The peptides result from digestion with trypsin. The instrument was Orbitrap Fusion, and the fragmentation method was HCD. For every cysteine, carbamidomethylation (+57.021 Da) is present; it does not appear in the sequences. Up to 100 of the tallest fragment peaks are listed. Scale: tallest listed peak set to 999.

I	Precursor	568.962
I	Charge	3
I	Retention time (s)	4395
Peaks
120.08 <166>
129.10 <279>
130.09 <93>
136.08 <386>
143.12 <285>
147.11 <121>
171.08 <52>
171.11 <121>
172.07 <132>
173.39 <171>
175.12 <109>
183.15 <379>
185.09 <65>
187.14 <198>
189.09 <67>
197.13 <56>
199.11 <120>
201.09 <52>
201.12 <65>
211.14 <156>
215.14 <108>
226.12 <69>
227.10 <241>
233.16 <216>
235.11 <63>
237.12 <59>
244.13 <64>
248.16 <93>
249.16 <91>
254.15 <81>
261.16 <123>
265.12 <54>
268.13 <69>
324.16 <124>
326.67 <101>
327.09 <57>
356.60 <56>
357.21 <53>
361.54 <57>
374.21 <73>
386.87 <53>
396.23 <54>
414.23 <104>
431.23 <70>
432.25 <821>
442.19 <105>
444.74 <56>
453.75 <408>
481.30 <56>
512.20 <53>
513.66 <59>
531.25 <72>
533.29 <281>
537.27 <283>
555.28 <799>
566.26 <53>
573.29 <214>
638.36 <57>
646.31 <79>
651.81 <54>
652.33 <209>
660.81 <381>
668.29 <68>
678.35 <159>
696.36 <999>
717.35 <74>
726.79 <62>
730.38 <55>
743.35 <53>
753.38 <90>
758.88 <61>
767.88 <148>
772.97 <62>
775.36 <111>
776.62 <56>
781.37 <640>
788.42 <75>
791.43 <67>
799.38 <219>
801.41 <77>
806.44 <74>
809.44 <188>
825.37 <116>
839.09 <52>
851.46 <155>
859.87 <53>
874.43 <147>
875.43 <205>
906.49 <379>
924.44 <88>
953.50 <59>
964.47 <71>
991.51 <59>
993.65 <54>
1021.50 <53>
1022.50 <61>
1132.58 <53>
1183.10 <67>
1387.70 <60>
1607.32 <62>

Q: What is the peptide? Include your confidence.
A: ESDKLPEPIYTPSTK
Probability correct: 0.99

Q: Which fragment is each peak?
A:
ion	m/z
y1	147.11
y2	248.16
y4	432.25
y5	533.29
y6	696.36
y7	809.44
y8	906.49
y8^2	453.75
y10	1132.58
y14^2	788.42
b5	573.29
b7	799.38
y1-H2O	129.10
y1-NH3	130.09
y4-H2O	414.23
y6-H2O	678.35
y7-H2O	791.43
y8-H2O^2	444.74
b4-H2O	442.19
b5-H2O	555.28
b6-H2O	652.33
b6-H2O^2	326.67
b7-H2O	781.37
b9-H2O	991.51
a2	189.09
internal TP-CO	171.11
internal LP-CO	183.15
internal PS	185.09
internal TP	199.11
internal LP	211.14
internal PE	227.10
internal YT-CO	237.12
internal DK	244.13
internal YT	265.12
internal PEP	324.16
internal DKL	357.21
internal PIY	374.21
imm Y	136.08

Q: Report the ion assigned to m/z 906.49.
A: The ion observed at m/z 906.49 is y8. It represents the last 8 residues (PIYTPSTK), charge 1+.

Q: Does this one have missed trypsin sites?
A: After K4; 1 in total.